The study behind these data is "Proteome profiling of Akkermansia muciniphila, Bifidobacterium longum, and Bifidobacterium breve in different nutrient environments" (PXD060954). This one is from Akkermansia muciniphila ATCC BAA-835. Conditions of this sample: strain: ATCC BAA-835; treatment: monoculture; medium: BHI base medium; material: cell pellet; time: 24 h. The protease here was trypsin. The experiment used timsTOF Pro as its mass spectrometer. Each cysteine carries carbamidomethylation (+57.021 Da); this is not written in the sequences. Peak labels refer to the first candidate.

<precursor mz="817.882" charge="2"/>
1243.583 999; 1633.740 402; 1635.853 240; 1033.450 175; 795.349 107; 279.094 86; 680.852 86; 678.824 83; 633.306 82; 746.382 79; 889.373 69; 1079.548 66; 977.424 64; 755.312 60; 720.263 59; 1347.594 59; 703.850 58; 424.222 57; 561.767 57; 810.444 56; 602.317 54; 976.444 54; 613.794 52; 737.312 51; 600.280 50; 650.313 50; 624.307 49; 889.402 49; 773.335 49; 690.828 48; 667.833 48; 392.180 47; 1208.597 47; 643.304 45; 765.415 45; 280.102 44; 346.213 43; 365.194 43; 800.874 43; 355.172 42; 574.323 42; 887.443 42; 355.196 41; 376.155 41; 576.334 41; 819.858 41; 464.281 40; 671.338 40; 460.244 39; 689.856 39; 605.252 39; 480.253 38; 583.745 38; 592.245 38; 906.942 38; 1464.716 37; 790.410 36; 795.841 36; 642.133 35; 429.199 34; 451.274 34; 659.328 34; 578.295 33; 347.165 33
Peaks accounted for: 889.402 y7+ | 976.444 y8+ +S | 1033.450 y9+ +G | 1243.583 y11+ +PL | 279.094 b2+ +YD | 392.180 b3+ +L | 602.317 b5+ +PL | 659.328 b6+ +G | 746.382 b7+ +S | 613.794 y11-NH3++ | 574.323 a5+ | 355.196 int(PLGS)
Top candidate: YDLPLGSPDAWMNR
ID confidence: 0.90
Formula: C73H107N19O22S
Calculated monoisotopic mass: 1633.7559 Da
Matched intensity: 36%
Bond coverage: 5 of 13
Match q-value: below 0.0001
Observed mass: 1633.749 Da
Stretches of unproven order: Y1-D2, P4-L5, P8-R14